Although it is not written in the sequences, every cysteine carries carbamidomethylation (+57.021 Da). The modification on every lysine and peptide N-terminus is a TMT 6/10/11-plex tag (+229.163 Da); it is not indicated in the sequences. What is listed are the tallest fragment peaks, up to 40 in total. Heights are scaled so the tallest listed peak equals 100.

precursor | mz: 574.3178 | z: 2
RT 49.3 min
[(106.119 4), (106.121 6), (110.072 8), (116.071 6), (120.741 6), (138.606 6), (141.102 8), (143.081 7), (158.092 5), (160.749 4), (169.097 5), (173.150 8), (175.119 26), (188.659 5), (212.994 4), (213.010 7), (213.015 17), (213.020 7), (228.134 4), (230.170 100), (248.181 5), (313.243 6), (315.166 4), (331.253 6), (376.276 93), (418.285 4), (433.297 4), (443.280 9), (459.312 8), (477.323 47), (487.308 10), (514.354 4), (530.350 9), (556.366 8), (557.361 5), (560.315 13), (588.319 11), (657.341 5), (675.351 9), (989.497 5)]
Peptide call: TAADSVQAR - 90%
Theoretical neutral mass: 1146.6196 Da
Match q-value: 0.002
Peaks accounted for: y1 = 175.119 | y5 = 560.315 | b4 = 588.319 | b5 = 675.351 | y1-NH3 = 158.092 | b5-H2O = 657.341 | tag ion = 230.170

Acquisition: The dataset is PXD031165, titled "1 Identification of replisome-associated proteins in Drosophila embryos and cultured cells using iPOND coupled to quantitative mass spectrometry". Taxon: Drosophila melanogaster. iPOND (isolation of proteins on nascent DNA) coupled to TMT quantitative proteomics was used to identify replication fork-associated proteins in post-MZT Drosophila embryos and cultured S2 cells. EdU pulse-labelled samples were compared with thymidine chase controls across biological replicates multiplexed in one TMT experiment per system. The sample: material: whole embryos; time: 3-5 h after egg laying (post-MZT); extract: iPOND streptavidin pull-down of EdU-labelled nascent chromatin; multiplexed conditions: EdU pulse and thymidine chase replicates. The protease here was trypsin. Precursor fragmentation: HCD.